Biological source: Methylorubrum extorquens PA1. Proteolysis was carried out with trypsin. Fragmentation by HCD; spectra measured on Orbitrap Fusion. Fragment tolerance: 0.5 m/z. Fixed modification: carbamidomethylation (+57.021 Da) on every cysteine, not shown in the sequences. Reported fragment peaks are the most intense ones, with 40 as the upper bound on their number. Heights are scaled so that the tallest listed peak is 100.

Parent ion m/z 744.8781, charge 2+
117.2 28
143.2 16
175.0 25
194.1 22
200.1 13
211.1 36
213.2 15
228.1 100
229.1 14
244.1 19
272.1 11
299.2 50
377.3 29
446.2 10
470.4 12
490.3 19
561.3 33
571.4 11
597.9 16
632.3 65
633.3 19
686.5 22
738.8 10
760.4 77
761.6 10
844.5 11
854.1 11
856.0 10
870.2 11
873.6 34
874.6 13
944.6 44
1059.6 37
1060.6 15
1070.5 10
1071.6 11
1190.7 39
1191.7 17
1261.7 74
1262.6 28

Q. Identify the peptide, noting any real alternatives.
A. VQAMDALQAALSDR (0.99)

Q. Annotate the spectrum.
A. 200.1 [a2], 211.1 [b2-NH3], 228.1 [b2], 272.1 [y2-H2O], 299.2 [b3], 377.3 [y3], 490.3 [y4], 561.3 [y5], 632.3 [y6], 633.3 [y6 M+1], 686.5 [y13-H2O++], 760.4 [y7], 873.6 [y8], 874.6 [y8 M+1], 944.6 [y9], 1059.6 [y10], 1060.6 [y10 M+1], 1190.7 [y11], 1191.7 [y11 M+1], 1261.7 [y12], 1262.6 [y12 M+1]

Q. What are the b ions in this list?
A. b2 and b3.